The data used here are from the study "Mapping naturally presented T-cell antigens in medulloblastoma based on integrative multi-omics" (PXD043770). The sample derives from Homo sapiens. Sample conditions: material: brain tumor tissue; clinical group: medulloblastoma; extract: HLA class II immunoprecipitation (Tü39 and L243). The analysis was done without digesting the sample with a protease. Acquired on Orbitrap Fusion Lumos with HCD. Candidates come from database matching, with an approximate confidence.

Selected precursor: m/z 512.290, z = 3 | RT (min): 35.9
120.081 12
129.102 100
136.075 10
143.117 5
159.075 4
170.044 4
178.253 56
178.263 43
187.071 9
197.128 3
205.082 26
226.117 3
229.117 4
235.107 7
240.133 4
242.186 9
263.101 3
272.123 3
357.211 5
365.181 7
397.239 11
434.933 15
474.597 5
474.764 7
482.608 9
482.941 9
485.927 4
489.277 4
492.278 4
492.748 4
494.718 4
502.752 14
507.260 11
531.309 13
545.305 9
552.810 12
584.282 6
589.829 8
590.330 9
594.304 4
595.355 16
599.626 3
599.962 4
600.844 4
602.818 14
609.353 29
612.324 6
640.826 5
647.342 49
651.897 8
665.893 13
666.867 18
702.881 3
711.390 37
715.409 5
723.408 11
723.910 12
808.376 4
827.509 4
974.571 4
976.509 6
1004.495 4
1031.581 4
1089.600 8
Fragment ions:
647.342 → y11++
711.390 → y12++
609.353 → b10++
205.082 → y2+
665.893 → b11++
120.081 → imm. F
723.910 → b12++ 13C
552.810 → b9++
723.408 → b12++
187.071 → y2-H2O+
590.330 → y10++ 13C
242.186 → b2+
589.829 → y10++
357.211 → b3+
715.409 → y6+
474.597 → y12+++
1031.581 → y9+
600.844 → b10-NH3++
702.881 → y12-NH3++
Candidate: LKDFSTKRQIIDA - very high
Explained intensity: 35%
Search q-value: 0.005
Precursor neutral mass: 1533.848 Da